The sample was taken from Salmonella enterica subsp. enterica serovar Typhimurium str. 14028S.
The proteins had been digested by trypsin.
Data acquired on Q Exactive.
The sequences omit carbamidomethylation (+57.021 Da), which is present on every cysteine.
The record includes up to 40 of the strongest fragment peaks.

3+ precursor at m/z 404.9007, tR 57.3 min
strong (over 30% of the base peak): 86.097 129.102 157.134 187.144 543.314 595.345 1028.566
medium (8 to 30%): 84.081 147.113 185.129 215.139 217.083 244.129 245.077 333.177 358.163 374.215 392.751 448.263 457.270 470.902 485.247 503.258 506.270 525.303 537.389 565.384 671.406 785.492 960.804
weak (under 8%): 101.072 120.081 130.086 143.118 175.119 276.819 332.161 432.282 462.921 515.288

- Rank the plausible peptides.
  AIDELKPIGEK [secure, 99%]

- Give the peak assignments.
  imm. K-17	84.08
imm. L/I	86.10
y1-18	129.10
y1-17	130.09
y1	147.11
a2	157.13
b2	185.13
int(DE-28)	217.08
int(DE)	245.08
y3	333.18
int(IDE)	358.16
y7^2	392.75
y8-18^2	448.26
y8^2	457.27
y9-17^2	506.27
y5-18	525.30
y5	543.31
y6	671.41
y9	1028.57

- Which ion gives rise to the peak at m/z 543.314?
  The peak at m/z 543.314 belongs to y5, i.e. the last 5 residues (PIGEK), charge 1+.

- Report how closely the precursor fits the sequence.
  Theory gives m/z 404.8993; the error is then +3.4 ppm.